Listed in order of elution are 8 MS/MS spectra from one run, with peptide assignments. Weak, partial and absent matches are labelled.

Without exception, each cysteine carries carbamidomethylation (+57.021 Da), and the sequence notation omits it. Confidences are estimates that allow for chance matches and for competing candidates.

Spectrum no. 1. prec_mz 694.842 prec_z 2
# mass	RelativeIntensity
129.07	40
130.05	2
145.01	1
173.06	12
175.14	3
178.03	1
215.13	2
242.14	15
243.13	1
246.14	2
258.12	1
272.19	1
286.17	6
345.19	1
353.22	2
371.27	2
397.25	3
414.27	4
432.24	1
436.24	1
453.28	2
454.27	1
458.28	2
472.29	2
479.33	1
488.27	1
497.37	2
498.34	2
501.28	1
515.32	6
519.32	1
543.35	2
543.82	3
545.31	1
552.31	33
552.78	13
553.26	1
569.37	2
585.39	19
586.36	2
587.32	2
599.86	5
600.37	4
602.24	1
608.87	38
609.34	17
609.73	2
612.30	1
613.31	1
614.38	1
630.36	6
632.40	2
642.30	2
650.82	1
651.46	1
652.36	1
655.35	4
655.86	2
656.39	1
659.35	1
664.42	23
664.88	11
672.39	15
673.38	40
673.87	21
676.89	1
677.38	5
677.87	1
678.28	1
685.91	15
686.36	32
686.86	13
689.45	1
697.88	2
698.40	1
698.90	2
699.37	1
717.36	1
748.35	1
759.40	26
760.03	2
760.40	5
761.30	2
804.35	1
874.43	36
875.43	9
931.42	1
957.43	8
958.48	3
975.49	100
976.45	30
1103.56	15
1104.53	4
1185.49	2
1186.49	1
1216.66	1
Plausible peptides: {"[Carbamyl]-ELKTDSSPNQAR": "90%"}
Taxon: Homo sapiens
Measured neutral mass: 1387.669 Da
Residues the ladder does not order: P8-Q10
Labelled peaks: 173.06 [b(1)]; 175.14 [y(1)]; 246.14 [y(2)]; 286.17 [b(2)]; 371.27 [y(7)-H2O++]; 397.25 [b(3)-NH3]; 414.27 [b(3)]; 497.37 [b(4)-H2O]; 515.32 [b(4)]; 543.35 [y(10)-H2O++]; 552.31 [y(10)++]; 585.39 [y(5)]; 586.36 [y(5) M+1]; 599.86 [y(11)-H2O++]; 608.87 [y(11)++]; 630.36 [b(5)]; 655.35 [y(6)-NH3]; 672.39 [y(6)]; 685.91 [precursor-H2O++]; 759.40 [y(7)]; 874.43 [y(8)]; 875.43 [y(8) M+1]; 957.43 [y(9)-H2O]; 975.49 [y(9)]; 976.45 [y(9) M+1]; 1103.56 [y(10)]; 1104.53 [y(10) M+1]

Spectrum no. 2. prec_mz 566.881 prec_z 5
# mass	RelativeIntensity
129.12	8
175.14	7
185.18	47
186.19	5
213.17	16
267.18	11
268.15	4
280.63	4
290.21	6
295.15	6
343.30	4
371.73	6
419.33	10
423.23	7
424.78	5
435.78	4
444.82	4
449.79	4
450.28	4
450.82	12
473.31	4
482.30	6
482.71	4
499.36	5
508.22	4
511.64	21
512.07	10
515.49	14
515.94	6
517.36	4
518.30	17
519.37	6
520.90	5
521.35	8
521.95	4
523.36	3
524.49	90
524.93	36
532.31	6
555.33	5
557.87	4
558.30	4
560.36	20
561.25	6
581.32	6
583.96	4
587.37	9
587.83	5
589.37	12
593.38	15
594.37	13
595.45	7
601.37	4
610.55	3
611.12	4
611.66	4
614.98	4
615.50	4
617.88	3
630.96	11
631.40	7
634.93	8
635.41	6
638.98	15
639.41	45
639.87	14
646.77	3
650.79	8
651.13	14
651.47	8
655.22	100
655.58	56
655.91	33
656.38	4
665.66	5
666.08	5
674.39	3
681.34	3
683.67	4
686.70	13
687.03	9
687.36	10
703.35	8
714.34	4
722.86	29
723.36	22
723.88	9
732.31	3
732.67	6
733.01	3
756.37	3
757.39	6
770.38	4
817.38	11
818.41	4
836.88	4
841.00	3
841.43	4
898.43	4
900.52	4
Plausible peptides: {"VLPGMHHPIQM[Oxidation]KPADSEKNNAVEDR at M+1": "60%", "VLPGM[Oxidation]HHPIQMKPADSEKNNAVEDR at M+1": "25%", "VLP[Oxidation]GMHHPIQMKPADSEKNNAVEDR at M+1": "5%"}
Taxon: Homo sapiens
Measured neutral mass: 2829.369 Da (M+1 peak)
Labelled peaks under the best match: 175.14 [y(1)]; 185.18 [a(2)]; 213.17 [b(2)]; 290.21 [y(2)]; 419.33 [y(3)]; 518.30 [y(4)]; 519.37 [y(4) M+1]; 524.93 [y(14)+++]; 589.37 [y(5)]; 635.41 [b(6)]; 638.98 [y(11)++]; 687.03 [y(18)+++]; 703.35 [y(6)]; 722.86 [y(13)++]; 817.38 [y(7)]; 818.41 [y(7) M+1]

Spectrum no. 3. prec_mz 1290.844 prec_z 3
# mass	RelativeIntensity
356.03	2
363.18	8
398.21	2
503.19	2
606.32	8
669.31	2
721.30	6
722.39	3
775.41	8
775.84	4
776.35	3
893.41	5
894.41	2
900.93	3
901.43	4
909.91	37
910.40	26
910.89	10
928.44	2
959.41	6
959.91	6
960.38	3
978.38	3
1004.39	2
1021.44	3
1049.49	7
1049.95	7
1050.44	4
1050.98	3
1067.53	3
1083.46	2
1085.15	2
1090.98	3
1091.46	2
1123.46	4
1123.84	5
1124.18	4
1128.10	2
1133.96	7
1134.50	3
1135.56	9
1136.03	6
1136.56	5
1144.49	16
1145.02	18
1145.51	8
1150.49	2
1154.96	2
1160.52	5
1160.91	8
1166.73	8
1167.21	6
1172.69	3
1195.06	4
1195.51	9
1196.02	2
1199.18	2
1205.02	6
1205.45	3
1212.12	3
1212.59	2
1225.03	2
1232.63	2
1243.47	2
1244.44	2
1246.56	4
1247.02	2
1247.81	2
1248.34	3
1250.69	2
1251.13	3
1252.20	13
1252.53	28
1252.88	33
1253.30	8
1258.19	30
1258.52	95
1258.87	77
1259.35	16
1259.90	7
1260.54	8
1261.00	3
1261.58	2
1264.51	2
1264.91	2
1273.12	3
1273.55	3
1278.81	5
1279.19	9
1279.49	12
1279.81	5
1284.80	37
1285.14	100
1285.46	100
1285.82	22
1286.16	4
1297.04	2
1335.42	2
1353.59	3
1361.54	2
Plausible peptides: {"EEDEPEERS[Phospho]GDETPGSEVPGDKAAEEQGDDQDSEK": "70%", "EEDEPEERSGDET[Phospho]PGSEVPGDKAAEEQGDDQDSEK": "15%"}
Measured neutral mass: 3869.510 Da
Labelled peaks under the best match: 363.18 [y(3)]; 503.19 [b(4)]; 606.32 [y(5)]; 721.30 [y(6)]; 722.39 [y(6) M+1]; 775.41 [y(14)++]; 893.41 [y(8)]; 894.41 [y(8) M+1]; 909.91 [y(17)++]; 959.41 [y(18)++]; 1021.44 [y(9)]; 1083.46 [b(9)-H3PO4]; 1135.56 [y(22)-H2O++]; 1144.49 [y(22)++]; 1150.49 [y(10)]; 1195.51 [y(23)++]; 1212.12 [b(23)-H3PO4++]; 1252.20 [b(23)-H2O++]; 1258.52 [precursor-H3PO4+++]; 1279.49 [y(11)]; 1285.14 [precursor-H2O+++]; 1335.42 [b(11)-H2O]; 1353.59 [b(11)]

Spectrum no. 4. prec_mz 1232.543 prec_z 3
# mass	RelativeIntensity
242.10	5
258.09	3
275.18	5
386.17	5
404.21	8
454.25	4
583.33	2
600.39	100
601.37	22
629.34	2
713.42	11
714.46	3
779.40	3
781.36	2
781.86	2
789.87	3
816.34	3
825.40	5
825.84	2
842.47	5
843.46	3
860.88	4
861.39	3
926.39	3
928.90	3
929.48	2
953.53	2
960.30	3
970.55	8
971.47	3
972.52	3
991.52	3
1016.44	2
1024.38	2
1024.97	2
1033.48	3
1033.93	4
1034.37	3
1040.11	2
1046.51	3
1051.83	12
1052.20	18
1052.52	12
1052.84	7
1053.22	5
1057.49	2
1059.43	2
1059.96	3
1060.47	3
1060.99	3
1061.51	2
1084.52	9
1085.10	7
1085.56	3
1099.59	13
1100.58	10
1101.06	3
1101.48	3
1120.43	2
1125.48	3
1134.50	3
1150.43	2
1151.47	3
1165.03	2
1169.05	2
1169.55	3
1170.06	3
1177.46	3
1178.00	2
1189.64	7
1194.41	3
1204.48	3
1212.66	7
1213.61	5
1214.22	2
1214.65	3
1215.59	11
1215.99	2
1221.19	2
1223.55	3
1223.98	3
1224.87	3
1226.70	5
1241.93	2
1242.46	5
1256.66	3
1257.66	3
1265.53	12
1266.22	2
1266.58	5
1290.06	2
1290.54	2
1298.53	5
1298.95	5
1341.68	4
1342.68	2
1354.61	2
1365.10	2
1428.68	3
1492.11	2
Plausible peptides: {"NGFPHPEPDCNPSEAASEESNSEIEQEIPVEQK at M+1": "90%"}
Taxon: Homo sapiens
Measured neutral mass: 3694.607 Da (M+1 peak)
Residues the ladder does not order: N1-E7, P8-D9, P12-A16, S17-E19, S20-N21, P29-V30, Q32-K33
Labelled peaks: 275.18 [y(2)]; 386.17 [y(3)-H2O]; 404.21 [y(3)]; 583.33 [y(5)-NH3]; 600.39 [y(5)]; 601.37 [y(5) M+1]; 713.42 [y(6)]; 714.46 [y(6) M+1]; 779.40 [b(7)]; 842.47 [y(7)]; 843.46 [y(7) M+1]; 860.88 [b(16)++]; 953.53 [y(8)-NH3]; 970.55 [y(8)]; 971.47 [y(8) M+1]; 991.52 [b(9)]; 1033.48 [b(19)++]; 1099.59 [y(9)]; 1100.58 [y(9) M+1]; 1151.47 [b(10)]; 1177.46 [b(22)++]; 1212.66 [y(10)]; 1213.61 [y(10) M+1]; 1215.59 [y(22)++]; 1265.53 [b(11)]; 1298.53 [b(24)++]; 1341.68 [y(11)]; 1342.68 [y(11) M+1]; 1428.68 [y(12)]

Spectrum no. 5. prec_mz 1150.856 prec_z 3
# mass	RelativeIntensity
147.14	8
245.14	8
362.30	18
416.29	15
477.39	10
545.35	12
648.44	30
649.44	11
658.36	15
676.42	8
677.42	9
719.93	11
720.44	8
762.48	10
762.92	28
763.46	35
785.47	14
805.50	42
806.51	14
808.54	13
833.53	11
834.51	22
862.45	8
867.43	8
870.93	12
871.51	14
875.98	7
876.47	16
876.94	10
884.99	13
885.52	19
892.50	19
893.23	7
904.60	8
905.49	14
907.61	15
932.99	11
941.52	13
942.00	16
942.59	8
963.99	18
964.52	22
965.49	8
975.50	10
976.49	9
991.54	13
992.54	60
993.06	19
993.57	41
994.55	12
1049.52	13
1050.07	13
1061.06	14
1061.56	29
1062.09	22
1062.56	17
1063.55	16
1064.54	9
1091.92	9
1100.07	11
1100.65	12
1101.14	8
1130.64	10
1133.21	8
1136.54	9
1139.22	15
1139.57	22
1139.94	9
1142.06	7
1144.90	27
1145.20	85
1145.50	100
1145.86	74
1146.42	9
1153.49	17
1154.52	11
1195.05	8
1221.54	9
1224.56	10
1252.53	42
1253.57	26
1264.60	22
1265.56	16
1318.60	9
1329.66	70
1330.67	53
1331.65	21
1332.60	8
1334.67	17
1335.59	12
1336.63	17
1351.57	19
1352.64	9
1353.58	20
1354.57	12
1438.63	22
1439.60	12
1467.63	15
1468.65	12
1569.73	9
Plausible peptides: {"RGSDELFSTCVTNGPFIMSSNSASAAN[Deamidated]GNDSKK": "70%", "RGSDELFSTCVTNGPFIMSSNSASAANGN[Deamidated]DSKK": "10%", "RGSDELFSTCVTNGPFIMSSN[Deamidated]SASAANGNDSKK": "5%"}
Taxon: Homo sapiens
Measured neutral mass: 3449.546 Da
Labelled peaks under the best match: 147.14 [y(1)]; 362.30 [y(3)]; 416.29 [b(4)]; 477.39 [y(4)]; 545.35 [b(5)]; 648.44 [y(6)]; 649.44 [y(6) M+1]; 658.36 [b(6)]; 676.42 [y(14)++]; 677.42 [b(12)++]; 719.93 [y(15)++]; 762.92 [b(14)++]; 763.46 [y(7)]; 785.47 [y(16)++]; 805.50 [b(7)]; 806.51 [b(7) M+1]; 834.51 [y(8)]; 875.98 [b(16)-H2O++]; 884.99 [b(16)++]; 892.50 [b(8)]; 905.49 [y(9)]; 941.52 [b(17)++]; 963.99 [y(19)++]; 975.50 [b(9)-H2O or y(10)-NH3]; 992.54 [y(10)]; 1049.52 [y(21)++]; 1100.07 [y(22)++]; 1136.54 [b(10)-NH3]; 1142.06 [b(21)-H2O++]; 1145.20 [precursor-H2O+++]; 1153.49 [b(10)]; 1154.52 [b(10) M+1]; 1252.53 [b(11)]; 1253.57 [b(11) M+1]; 1264.60 [y(13)]; 1265.56 [y(13) M+1]; 1334.67 [y(14)-NH3]; 1335.59 [y(14)-NH3 M+1]; 1351.57 [y(14)]; 1352.64 [y(14) M+1]; 1353.58 [b(12)]; 1354.57 [b(12) M+1]; 1438.63 [y(15)]; 1439.60 [y(15) M+1]; 1467.63 [b(13)]; 1468.65 [b(13) M+1]; 1569.73 [y(16)]

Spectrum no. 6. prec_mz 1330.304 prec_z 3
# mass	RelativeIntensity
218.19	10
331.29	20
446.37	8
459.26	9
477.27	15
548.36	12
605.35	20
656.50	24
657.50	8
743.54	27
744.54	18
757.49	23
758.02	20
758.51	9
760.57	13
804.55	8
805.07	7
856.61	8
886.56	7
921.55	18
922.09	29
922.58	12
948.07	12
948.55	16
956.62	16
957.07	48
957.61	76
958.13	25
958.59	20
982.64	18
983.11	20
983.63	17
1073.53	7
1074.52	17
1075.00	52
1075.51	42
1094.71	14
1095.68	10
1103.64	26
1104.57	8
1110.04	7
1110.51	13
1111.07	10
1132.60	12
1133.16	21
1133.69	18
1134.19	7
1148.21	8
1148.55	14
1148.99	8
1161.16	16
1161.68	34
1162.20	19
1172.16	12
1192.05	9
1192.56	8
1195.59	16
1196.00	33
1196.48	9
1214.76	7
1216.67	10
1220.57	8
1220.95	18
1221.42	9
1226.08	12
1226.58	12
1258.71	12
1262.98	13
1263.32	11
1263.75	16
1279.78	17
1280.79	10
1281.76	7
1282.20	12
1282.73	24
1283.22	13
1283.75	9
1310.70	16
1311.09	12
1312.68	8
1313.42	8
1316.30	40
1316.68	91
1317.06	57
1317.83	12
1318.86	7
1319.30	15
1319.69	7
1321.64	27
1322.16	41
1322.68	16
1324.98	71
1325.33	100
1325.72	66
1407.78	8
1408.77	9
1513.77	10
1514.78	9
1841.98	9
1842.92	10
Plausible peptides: {"[Carbamyl]-CSDAAGYPHATHDLEGPPLDAYSIQGQHTISPLDLAK": "55%"}
Measured neutral mass: 3987.890 Da
Labelled peaks: 218.19 [y(2)]; 331.29 [y(3)]; 446.37 [y(4)]; 459.26 [b(4)-H2O]; 477.27 [b(4)]; 605.35 [b(6)]; 656.50 [y(6)]; 657.50 [y(6) M+1]; 743.54 [y(7)]; 804.55 [y(15)++]; 856.61 [y(8)]; 921.55 [y(17)++]; 957.61 [y(9)]; 1073.53 [b(10)]; 1074.52 [b(20)++]; 1094.71 [y(10)]; 1095.68 [y(10) M+1]; 1110.04 [b(21)++]; 1132.60 [y(21)++]; 1148.21 [y(32)+++]; 1161.16 [y(22)++]; 1195.59 [y(34)+++]; 1220.57 [b(34)+++]; 1226.08 [b(23)-H2O++ or y(23)++]; 1262.98 [y(36)+++]; 1279.78 [y(12)]; 1280.79 [y(12) M+1]; 1282.20 [y(24)++]; 1407.78 [y(13)]; 1841.98 [y(17)]; 1842.92 [y(17) M+1]

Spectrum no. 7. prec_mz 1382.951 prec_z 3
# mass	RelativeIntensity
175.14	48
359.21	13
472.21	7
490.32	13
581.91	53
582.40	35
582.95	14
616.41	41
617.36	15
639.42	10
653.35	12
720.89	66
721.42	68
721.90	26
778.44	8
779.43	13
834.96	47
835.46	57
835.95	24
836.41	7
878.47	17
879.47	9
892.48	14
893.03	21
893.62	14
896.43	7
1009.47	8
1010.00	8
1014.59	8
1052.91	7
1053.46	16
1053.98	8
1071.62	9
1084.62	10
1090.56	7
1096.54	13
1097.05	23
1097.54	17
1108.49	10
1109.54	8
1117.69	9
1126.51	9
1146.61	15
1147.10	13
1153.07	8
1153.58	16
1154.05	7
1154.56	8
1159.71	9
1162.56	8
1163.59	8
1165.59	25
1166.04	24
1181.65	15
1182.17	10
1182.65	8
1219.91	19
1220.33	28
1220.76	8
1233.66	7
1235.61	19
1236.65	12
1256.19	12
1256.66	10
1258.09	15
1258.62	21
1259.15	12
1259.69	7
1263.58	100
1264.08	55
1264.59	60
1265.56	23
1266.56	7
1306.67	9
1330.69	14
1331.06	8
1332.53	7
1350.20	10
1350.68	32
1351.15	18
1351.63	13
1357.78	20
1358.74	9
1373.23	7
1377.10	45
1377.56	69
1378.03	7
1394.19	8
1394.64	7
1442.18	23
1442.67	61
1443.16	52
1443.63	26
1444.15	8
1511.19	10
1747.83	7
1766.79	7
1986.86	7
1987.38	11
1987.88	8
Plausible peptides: {"SAAEMYGSVTEHPSPSPLLSSSFDLDYDFQ[Deamidated]RDYYDR": "40%", "SAAEMYGSVTEHPSPSPLLSSSFDLDYDFQRDYYDR at M+1": "5%"}
Measured neutral mass: 4145.831 Da
Labelled peaks under the best match: 175.14 [y(1)]; 359.21 [b(4)]; 472.21 [b(5)-H2O]; 490.32 [b(5)]; 582.40 [y(8)++]; 616.41 [y(4)]; 617.36 [y(4) M+1]; 653.35 [b(6)]; 721.42 [y(10)++]; 835.46 [y(12)++]; 878.47 [b(9)-H2O]; 879.47 [b(9)-H2O M+1]; 893.03 [y(13)++]; 896.43 [b(9)]; 1010.00 [y(15)++]; 1053.46 [y(16)++]; 1084.62 [y(27)+++]; 1097.05 [y(17)++]; 1108.49 [b(11)-H2O or b(22)++]; 1117.69 [y(28)+++]; 1126.51 [b(11)]; 1146.61 [y(8)-NH3 or y(29)+++]; 1153.58 [y(18)++]; 1163.59 [y(8)]; 1165.59 [y(30)+++]; 1182.17 [b(23)++]; 1235.61 [a(12)]; 1258.62 [y(20)++]; 1263.58 [b(12)]; 1306.67 [y(33)+++]; 1330.69 [y(34)+++]; 1332.53 [a(13)]; 1350.68 [y(22)++]; 1377.10 [precursor-H2O+++]; 1394.19 [y(23)++]; 1442.67 [y(24)++]; 1511.19 [y(25)++]; 1747.83 [y(30)++]; 1986.86 [b(35)++]

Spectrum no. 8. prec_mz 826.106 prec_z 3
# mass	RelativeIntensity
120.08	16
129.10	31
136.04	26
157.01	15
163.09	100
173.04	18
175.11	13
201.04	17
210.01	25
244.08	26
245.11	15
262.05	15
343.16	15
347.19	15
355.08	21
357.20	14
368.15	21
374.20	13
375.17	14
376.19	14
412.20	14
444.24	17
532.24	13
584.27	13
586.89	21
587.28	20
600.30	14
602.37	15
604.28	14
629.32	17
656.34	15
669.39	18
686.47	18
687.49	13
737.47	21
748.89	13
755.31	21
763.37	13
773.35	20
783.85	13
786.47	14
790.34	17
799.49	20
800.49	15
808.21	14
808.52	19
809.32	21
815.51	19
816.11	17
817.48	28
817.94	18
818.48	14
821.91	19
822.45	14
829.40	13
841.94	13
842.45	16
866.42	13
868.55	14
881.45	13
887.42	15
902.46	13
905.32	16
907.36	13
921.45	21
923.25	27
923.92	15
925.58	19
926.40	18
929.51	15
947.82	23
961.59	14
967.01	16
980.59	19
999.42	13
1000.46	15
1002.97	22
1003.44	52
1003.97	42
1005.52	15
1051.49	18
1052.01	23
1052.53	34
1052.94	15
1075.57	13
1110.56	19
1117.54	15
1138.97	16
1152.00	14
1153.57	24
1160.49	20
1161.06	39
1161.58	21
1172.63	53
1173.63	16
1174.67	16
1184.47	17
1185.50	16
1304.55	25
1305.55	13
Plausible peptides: {"[Carbamyl]-LSMSQLNEKETPFELIEALLK": "85%"}
Taxon: Homo sapiens
Measured neutral mass: 2475.296 Da
Residues the ladder does not order: S4-N7, E8-E10, F13-E14, I16-E17, L19-K21
Labelled peaks: 120.08 [F immonium]; 129.10 [a(1) or y(1)-H2O]; 157.01 [b(1)]; 244.08 [b(2)]; 347.19 [a(3)]; 375.17 [b(3)]; 444.24 [y(4)]; 586.89 [y(10)++]; 602.37 [b(10)++]; 669.39 [y(6)-NH3]; 686.47 [y(6)]; 799.49 [y(7)]; 817.48 [b(7)]; 1051.49 [y(18)++]; 1052.53 [b(18)++]; 1075.57 [y(9)]; 1161.06 [y(20)++]; 1172.63 [y(10)]; 1173.63 [y(10) M+1]; 1304.55 [b(11)]; 1305.55 [b(11) M+1]

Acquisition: Biological source: Homo sapiens. Protease: trypsin. MS2 spectra: HCD, acquired on Orbitrap Fusion Lumos. Low-resolution MS/MS; allow 0.5 m/z on fragment masses.